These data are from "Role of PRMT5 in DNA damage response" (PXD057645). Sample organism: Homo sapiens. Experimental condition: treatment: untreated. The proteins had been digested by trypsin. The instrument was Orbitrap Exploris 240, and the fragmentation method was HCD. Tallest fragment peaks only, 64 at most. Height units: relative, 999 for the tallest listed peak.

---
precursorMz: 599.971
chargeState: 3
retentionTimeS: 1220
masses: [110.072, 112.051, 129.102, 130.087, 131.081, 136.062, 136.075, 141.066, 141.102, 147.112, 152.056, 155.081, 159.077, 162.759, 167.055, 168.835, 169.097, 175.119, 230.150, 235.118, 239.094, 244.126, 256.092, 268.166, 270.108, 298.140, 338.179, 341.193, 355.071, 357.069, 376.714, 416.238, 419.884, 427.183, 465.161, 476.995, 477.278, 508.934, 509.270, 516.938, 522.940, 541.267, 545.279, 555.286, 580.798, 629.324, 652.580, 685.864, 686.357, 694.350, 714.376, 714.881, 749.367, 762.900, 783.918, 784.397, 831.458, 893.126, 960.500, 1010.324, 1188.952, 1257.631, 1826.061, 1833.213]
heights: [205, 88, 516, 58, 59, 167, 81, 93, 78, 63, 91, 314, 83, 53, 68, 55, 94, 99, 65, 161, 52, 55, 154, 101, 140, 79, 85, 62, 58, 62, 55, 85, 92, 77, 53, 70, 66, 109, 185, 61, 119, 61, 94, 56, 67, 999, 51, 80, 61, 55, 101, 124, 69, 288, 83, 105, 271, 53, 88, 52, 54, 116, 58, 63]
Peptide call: ASDPGLPAEEPKEKSSR, probability 99%
Formula: C75H124N22O29 | Theoretical neutral mass: 1796.8905 Da | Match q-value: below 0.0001 | Species: Homo sapiens
Identified fragments: 131.081 (a2), 141.066 (b2-H2O), 159.077 (b2), 175.119 (y1), 256.092 (b3-H2O), 268.166 (int(PGL)), 270.108 (int(DPG)), 298.140 (int(PAE)), 416.238 (y7^2+), 427.183 (int(PAEE)), 477.278 (y4), 508.934 (y14^3+), 509.270 (y14^3+ M+1), 541.267 (b6), 545.279 (y9^2+), 580.798 (y10^2+), 629.324 (y11^2+), 685.864 (y12^2+), 714.376 (y13^2+), 714.881 (y13^2+ M+1), 762.900 (y14^2+), 831.458 (y7), 960.500 (y8), 1257.631 (y11)